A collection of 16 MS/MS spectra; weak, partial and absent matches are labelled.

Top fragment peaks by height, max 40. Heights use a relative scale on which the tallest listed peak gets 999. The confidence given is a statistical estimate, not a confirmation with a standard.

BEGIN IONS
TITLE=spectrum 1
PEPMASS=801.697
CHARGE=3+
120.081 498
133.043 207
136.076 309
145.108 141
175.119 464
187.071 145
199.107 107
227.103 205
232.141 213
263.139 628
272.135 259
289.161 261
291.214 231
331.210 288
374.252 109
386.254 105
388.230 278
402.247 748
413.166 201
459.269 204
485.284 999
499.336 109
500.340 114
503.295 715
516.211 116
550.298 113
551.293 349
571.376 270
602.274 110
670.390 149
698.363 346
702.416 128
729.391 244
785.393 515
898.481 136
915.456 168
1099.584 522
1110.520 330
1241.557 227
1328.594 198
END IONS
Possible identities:
#1 [iTRAQ4plex]-SVATPEGEC[Carbamidomethyl]SMD[Dehydrated]DLSFYVNR (weak)
#2 [iTRAQ4plex]-SVATPEGEC[Carbamidomethyl]SMDD[Dehydrated]LSFYVNR (weak)
Positional isomers that this scan does not fully resolve.
Peaks accounted for, assuming the first: immonium F at 120.081 | immonium C(cam) at 133.043 | immonium Y at 136.076 | whole tag at 145.108 | y1 at 175.119 | internal EG at 187.071 | internal TP at 199.107 | internal PE at 227.103 | b1 at 232.141 | internal YV at 263.139 | y2-17 at 272.135 | y2 at 289.161 | b2 at 331.210 | a3 at 374.252 | y3 at 388.230 | b3 at 402.247 | internal PEGE at 413.166 | b4-18 at 485.284 | b4 at 503.295 | y4 at 551.293 | y5 at 698.363 | b6 at 729.391 | y6 at 785.393 | y7 at 898.481 | b8 at 915.456 | y9 at 1110.520 | y10 at 1241.557 | y11 at 1328.594

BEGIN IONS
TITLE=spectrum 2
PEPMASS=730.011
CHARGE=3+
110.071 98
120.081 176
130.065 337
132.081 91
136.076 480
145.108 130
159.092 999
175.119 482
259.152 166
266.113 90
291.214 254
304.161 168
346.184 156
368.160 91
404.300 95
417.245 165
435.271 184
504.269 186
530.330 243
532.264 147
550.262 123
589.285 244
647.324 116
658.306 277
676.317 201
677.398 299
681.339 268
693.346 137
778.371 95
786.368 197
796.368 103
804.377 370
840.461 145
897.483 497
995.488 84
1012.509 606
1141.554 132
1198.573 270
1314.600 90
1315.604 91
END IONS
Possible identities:
#1 [iTRAQ4plex]-NSWGSQWGEN[Deamidated]GYFLIER (very strong)
Matched intensity: 76%; Cleavages seen: 16 of 16; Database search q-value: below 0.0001
Peaks accounted for: immonium F at 120.081 | immonium Y at 136.076 | whole tag at 145.108 | immonium W at 159.092 | y1 at 175.119 | b1 at 259.152 | y2 at 304.161 | b2 at 346.184 | internal GYF at 368.160 | y3 at 417.245 | a3 at 504.269 | y4 at 530.330 | b3 at 532.264 | b4 at 589.285 | b5-18 at 658.306 | b5 at 676.317 | y5 at 677.398 | b6-18 at 786.368 | b6 at 804.377 | y6 at 840.461 | y7 at 897.483 | y8-17 at 995.488 | y8 at 1012.509 | y9 at 1141.554 | y10 at 1198.573

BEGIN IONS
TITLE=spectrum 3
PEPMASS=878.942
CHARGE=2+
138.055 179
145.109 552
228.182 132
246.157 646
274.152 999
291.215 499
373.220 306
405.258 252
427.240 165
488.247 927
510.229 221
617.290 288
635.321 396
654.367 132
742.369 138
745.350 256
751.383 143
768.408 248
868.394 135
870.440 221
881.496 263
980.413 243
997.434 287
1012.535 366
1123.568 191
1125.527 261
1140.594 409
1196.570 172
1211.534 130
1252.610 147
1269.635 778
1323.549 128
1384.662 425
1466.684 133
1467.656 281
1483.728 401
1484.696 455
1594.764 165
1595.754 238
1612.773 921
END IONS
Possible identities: unknown

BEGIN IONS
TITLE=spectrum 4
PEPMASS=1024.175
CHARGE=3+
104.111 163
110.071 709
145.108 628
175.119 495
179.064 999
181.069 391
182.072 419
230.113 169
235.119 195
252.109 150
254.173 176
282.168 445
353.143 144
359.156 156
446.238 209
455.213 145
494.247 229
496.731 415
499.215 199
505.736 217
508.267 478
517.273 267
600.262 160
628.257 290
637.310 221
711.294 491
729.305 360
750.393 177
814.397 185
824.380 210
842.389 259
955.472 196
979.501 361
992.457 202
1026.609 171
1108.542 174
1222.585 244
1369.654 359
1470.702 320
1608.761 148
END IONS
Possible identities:
#1 [iTRAQ4plex]-HPN[Deamidated]GTQETILLNHTFNETQIEWFR (strong)
Matched intensity: 58%; Cleavages seen: 13 of 23; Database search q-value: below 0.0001
Peaks accounted for: immonium H at 110.071 | whole tag at 145.108 | y1 at 175.119 | internal TQ at 230.113 | internal NH at 252.109 | a1 at 254.173 | b1 at 282.168 | internal TQE at 359.156 | b7(2+) at 455.213 | b3 at 494.247 | b8-18(2+) at 496.731 | internal PN[Deamidated]GTQ at 499.215 | b8(2+) at 505.736 | y3 at 508.267 | internal PN[Deamidated]GTQE at 628.257 | y4 at 637.310 | y5 at 750.393 | y7 at 979.501 | b8-18 at 992.457 | y8 at 1108.542 | y9 at 1222.585 | y10 at 1369.654 | y11 at 1470.702

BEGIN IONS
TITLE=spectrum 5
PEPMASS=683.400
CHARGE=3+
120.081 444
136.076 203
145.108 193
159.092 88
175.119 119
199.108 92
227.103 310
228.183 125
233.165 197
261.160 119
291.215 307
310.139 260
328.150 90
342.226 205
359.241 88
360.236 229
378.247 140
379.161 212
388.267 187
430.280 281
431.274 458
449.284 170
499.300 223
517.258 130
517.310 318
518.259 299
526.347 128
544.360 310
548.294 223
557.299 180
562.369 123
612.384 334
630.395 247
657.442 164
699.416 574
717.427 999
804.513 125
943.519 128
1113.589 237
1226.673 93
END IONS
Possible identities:
#1 [iTRAQ4plex]-TLASLSPETSLFIIAS[Dehydrated]K[iTRAQ4plex] (moderate)
Peaks accounted for: immonium F at 120.081 | whole tag at 145.108 | internal PE-28 at 199.108 | internal PE at 227.103 | internal LF-28 at 233.165 | internal LF at 261.160 | y1 at 291.215 | internal PET-18 at 310.139 | internal PET at 328.150 | y2-18 at 342.226 | b2 at 359.241 | y2 at 360.236 | b3 at 430.280 | y3 at 431.274 | b4-18 at 499.300 | b4 at 517.310 | y4-18 at 526.347 | y4 at 544.360 | b5-18 at 612.384 | b5 at 630.395 | y5 at 657.442 | b6-18 at 699.416 | b6 at 717.427 | y6 at 804.513 | b8 at 943.519 | b10-18 at 1113.589 | b11-18 at 1226.673

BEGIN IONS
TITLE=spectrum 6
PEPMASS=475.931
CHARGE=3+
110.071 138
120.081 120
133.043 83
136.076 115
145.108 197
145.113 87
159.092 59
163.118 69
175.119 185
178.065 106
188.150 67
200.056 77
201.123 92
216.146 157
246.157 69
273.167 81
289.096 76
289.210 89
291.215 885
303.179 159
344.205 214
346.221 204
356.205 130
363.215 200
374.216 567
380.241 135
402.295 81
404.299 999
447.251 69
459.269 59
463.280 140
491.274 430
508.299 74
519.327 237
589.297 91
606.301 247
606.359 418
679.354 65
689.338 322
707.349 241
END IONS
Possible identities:
#1 [iTRAQ4plex]-AFQN[Deamidated]TLSDLK[iTRAQ4plex] (very strong)
Matched intensity: 61%; Cleavages seen: 9 of 9; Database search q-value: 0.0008
Peaks accounted for: immonium F at 120.081 | whole tag at 145.108 | a1 at 188.150 | internal LS at 201.123 | b1 at 216.146 | y1 at 291.215 | b2 at 363.215 | y2 at 404.299 | a3 at 463.280 | b3 at 491.274 | y3 at 519.327 | b4 at 606.301 | y4 at 606.359 | a5 at 679.354 | b5-18 at 689.338 | b5 at 707.349

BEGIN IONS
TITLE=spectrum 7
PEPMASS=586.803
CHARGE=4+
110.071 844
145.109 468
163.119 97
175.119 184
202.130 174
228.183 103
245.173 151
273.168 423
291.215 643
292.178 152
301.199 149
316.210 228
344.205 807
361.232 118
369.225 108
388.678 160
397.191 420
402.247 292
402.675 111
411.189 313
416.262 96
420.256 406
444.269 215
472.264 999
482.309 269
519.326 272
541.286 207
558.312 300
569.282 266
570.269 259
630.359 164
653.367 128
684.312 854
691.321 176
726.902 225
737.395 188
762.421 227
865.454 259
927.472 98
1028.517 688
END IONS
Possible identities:
#1 [iTRAQ4plex]-FYN[Deamidated]NHAFK[iTRAQ4plex]EQEQVEK[iTRAQ4plex] (moderate)
#2 [iTRAQ4plex]-FYNN[Deamidated]HAFK[iTRAQ4plex]EQEQVEK[iTRAQ4plex] (very weak)
Positional isomers that this scan does not fully resolve.
Peaks accounted for, assuming the first: immonium H at 110.071 | whole tag at 145.109 | y1 at 291.215 | b1 at 292.178 | y2-18 at 402.247 | b5-17(2+) at 402.675 | b5(2+) at 411.189 | y2 at 420.256 | y3 at 519.326 | b3 at 570.269 | y4-17 at 630.359 | y8(2+) at 653.367 | b4 at 684.312 | y9(2+) at 726.902 | y10(2+) at 762.421

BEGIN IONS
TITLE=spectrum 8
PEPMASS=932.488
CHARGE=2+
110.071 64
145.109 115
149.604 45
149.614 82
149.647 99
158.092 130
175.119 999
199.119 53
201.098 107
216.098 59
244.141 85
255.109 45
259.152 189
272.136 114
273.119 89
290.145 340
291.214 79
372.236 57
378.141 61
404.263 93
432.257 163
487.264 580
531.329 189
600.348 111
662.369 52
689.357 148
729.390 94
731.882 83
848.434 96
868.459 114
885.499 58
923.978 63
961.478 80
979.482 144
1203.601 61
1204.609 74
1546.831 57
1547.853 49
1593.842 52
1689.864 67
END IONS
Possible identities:
#1 [iTRAQ4plex]-NLDIERPTYTNLN[Deamidated]R (very strong)
Matched intensity: 68%; Cleavages seen: 8 of 13; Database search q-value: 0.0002
Peaks accounted for: whole tag at 145.109 | y1-17 at 158.092 | y1 at 175.119 | internal TN at 216.098 | b1 at 259.152 | y2-18 at 272.136 | y2-17 at 273.119 | y2 at 290.145 | b2 at 372.236 | b3 at 487.264 | b4 at 600.348 | y11(2+) at 689.357 | b5 at 729.390 | b6-17 at 868.459 | b6 at 885.499 | precursor-17(2+) at 923.978 | y8-18 at 961.478 | y8 at 979.482 | b13 at 1689.864

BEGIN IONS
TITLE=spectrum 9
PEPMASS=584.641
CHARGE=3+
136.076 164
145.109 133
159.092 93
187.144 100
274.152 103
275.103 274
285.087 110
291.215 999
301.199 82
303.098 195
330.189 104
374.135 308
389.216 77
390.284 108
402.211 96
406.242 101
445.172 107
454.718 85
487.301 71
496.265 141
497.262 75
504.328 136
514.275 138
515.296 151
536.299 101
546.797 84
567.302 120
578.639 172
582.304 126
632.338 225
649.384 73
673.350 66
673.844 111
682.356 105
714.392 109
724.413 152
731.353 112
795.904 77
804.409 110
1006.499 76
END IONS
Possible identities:
#1 [iTRAQ4plex]-EQLIQNLVPEDK[iTRAQ4plex] with a calcium ion in place of two protons (+37.947 Da); the site is not settled (weak)
Peaks accounted for: whole tag at 145.109 | b1 at 274.152 | y1 at 291.215 | y2-17 at 389.216 | b2 at 402.211 | y2 at 406.242 | a3 at 487.301 | b3 at 515.296 | precursor-18(3+) at 578.639

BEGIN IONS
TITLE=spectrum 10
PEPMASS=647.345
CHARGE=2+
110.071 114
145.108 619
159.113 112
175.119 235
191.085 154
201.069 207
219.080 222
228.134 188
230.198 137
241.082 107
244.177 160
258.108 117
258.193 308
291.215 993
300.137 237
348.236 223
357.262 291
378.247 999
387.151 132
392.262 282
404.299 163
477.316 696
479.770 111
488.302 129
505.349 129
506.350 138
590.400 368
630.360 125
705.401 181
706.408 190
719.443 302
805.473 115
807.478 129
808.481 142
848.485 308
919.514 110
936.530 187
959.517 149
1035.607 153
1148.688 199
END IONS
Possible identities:
#1 MSVQEEIVSK[iTRAQ4plex] (very strong)
Matched intensity: 59%; Cleavages seen: 7 of 9; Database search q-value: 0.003
Peaks accounted for: whole tag at 145.108 | a2 at 191.085 | b2-18 at 201.069 | b2 at 219.080 | internal VQ at 228.134 | internal QE at 258.108 | y1 at 291.215 | b3-18 at 300.137 | y2 at 378.247 | internal QEE at 387.151 | y3 at 477.316 | y7-18(2+) at 479.770 | y4 at 590.400 | y5 at 719.443 | y6 at 848.485 | y7-17 at 959.517

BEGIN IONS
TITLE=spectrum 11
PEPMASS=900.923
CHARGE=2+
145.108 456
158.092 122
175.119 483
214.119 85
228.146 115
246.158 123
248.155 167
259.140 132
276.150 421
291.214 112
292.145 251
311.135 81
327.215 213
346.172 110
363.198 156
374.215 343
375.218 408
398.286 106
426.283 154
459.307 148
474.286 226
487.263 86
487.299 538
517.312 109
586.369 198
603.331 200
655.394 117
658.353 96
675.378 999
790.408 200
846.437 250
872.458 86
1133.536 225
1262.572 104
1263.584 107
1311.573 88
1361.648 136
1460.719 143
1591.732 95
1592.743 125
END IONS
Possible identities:
#1 [iTRAQ4plex]-MVVEC[Carbamidomethyl]TM[Oxidation]N[Deamidated]NVVSTR (strong)
Matched intensity: 51%; Cleavages seen: 8 of 13
Peaks accounted for: whole tag at 145.108 | y1-17 at 158.092 | y1 at 175.119 | internal NV at 214.119 | a1 at 248.155 | y2-17 at 259.140 | b1 at 276.150 | y3-17 at 346.172 | y3 at 363.198 | b2 at 375.218 | b3 at 474.286 | b4 at 603.331 | y6-17 at 658.353 | y6 at 675.378 | y7 at 790.408

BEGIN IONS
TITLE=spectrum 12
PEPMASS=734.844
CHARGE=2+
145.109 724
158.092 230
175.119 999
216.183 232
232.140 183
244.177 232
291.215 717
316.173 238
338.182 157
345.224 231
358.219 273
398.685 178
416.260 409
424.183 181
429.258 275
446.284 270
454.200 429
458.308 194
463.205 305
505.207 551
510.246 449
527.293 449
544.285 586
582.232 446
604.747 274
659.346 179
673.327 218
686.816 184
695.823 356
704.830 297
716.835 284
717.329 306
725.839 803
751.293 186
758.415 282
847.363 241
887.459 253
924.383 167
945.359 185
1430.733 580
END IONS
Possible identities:
#1 [iTRAQ4plex]-VNADEVGGEALGR plus a calcium ion in place of two protons (+37.947 Da), site not determined (strong)
Peaks accounted for: whole tag at 145.109 | y1-17 at 158.092 | y1 at 175.119 | a1 at 216.183 | y2 at 232.140 | b1 at 244.177 | y3 at 345.224 | b2 at 358.219 | y4 at 416.260 | b3 at 429.258 | y9-18(2+) at 454.200 | y9(2+) at 463.205 | y5-18 at 527.293 | b4 at 544.285 | y12-17(2+) at 604.747 | y7 at 659.346 | precursor-18(2+) at 725.839 | y8 at 758.415 | b8 at 924.383

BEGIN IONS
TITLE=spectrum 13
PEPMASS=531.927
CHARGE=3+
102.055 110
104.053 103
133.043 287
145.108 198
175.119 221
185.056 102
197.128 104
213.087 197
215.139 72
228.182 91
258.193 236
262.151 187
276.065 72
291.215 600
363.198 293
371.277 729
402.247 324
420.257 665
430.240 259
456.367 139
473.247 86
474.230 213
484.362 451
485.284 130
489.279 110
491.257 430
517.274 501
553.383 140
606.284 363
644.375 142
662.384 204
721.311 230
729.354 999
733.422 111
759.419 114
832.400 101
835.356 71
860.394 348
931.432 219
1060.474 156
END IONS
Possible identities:
#1 [iTRAQ4plex]-ILIC[Carbamidomethyl]DNN[Deamidated]DQTSR (very strong)
Matched intensity: 42%; Cleavages seen: 10 of 11; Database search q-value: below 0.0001
Peaks accounted for: immonium C(cam) at 133.043 | whole tag at 145.108 | y1 at 175.119 | b1 at 258.193 | y2 at 262.151 | y3 at 363.198 | b2 at 371.277 | a3 at 456.367 | y4-18 at 473.247 | y4-17 at 474.230 | b3 at 484.362 | y4 at 491.257 | y5 at 606.284 | y6 at 721.311 | b5 at 759.419 | y7 at 835.356

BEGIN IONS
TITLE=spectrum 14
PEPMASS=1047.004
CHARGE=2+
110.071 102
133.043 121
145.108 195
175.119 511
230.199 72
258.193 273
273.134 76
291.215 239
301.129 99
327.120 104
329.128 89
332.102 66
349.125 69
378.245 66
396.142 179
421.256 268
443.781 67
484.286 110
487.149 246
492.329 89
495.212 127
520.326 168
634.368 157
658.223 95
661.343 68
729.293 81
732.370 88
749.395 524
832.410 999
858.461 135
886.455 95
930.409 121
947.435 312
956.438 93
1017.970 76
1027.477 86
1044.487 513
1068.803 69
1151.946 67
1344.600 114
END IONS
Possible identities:
#1 [iTRAQ4plex]-LYVNDHYPN[Deamidated]GNC[Carbamidomethyl]NVLR (very strong)
Matched intensity: 76%; Cleavages seen: 11 of 15; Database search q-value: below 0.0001
Peaks accounted for: immonium H at 110.071 | immonium C(cam) at 133.043 | whole tag at 145.108 | y1 at 175.119 | a1 at 230.199 | b1 at 258.193 | internal HY-28 at 273.134 | internal HY at 301.129 | internal GNC[Carbamidomethyl] at 332.102 | b2 at 421.256 | y4-17 at 484.286 | a3 at 492.329 | b3 at 520.326 | b4 at 634.368 | internal PN[Deamidated]GNC[Carbamidomethyl]N at 658.223 | y5 at 661.343 | b5-17 at 732.370 | b5 at 749.395 | y7 at 832.410 | a6 at 858.461 | b6 at 886.455 | y8-17 at 930.409 | y8 at 947.435 | y9 at 1044.487 | y11 at 1344.600

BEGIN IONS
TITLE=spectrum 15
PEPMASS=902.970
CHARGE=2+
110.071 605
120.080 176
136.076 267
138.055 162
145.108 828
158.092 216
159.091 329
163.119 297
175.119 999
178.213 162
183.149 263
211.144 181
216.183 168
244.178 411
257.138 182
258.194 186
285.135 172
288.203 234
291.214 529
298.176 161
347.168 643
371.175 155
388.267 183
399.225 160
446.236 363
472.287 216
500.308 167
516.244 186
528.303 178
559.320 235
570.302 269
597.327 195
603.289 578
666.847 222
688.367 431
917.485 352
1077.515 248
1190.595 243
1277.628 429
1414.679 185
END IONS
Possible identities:
#1 [iTRAQ4plex]-VFHSLC[Carbamidomethyl]PISW[Dioxidation]VQR (moderate)
Peaks accounted for: immonium H at 110.071 | immonium F at 120.080 | whole tag at 145.108 | y1-17 at 158.092 | immonium W at 159.091 | y1 at 175.119 | internal PI-28 at 183.149 | internal PI at 211.144 | a1 at 216.183 | b1 at 244.178 | internal FH-28 at 257.138 | internal FH at 285.135 | internal PIS at 298.176 | internal LC[Carbamidomethyl]P at 371.175 | a3 at 500.308 | internal PISW[Dioxidation] at 516.244 | b3 at 528.303 | b4-18 at 597.327 | y4-17 at 603.289 | y7 at 917.485 | y8 at 1077.515 | y9 at 1190.595 | y10 at 1277.628 | y11 at 1414.679

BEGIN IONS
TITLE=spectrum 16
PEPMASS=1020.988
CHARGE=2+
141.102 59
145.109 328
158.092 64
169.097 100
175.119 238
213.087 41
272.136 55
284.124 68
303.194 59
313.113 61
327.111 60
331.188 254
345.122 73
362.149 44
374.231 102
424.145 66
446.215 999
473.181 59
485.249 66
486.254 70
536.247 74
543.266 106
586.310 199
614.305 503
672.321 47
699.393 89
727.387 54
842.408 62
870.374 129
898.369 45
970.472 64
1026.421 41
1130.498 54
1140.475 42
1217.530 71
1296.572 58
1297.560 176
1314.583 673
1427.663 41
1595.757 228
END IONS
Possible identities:
#1 [iTRAQ4plex]-WDPAIPSC[Carbamidomethyl]QAD[Dehydrated]SGLQNR (weak)
#2 [iTRAQ4plex]-WDPAIPSC[Carbamidomethyl]QADS[Dehydrated]GLQNR (weak)
Positional isomers that this scan does not fully resolve.
Peaks accounted for, assuming the first: internal PA-28 at 141.102 | whole tag at 145.109 | y1-17 at 158.092 | internal PA at 169.097 | y1 at 175.119 | internal DP at 213.087 | y2-17 at 272.136 | internal DPA at 284.124 | a1 at 303.194 | internal AD[Dehydrated]SG at 313.113 | internal PSC[Carbamidomethyl]-18 at 327.111 | b1 at 331.188 | internal PSC[Carbamidomethyl] at 345.122 | b2 at 446.215 | internal PSC[Carbamidomethyl]Q at 473.181 | b3 at 543.266 | a4 at 586.310 | b4 at 614.305 | a5 at 699.393 | b5 at 727.387 | y8 at 842.408 | y9 at 970.472 | y10 at 1130.498 | y11 at 1217.530 | y12-18 at 1296.572 | y12-17 at 1297.560 | y12 at 1314.583 | y13 at 1427.663 | y15 at 1595.757

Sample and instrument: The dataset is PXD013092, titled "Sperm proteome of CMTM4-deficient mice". Species: Mus musculus. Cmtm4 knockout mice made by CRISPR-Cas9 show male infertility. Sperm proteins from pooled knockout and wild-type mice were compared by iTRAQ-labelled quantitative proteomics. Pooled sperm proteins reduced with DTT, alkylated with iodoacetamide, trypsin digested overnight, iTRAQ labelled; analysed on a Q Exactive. Sample details: material: sperm; itraq mix: Cmtm4 knockout and wild type. Protease for the digest: trypsin. Run on Q Exactive.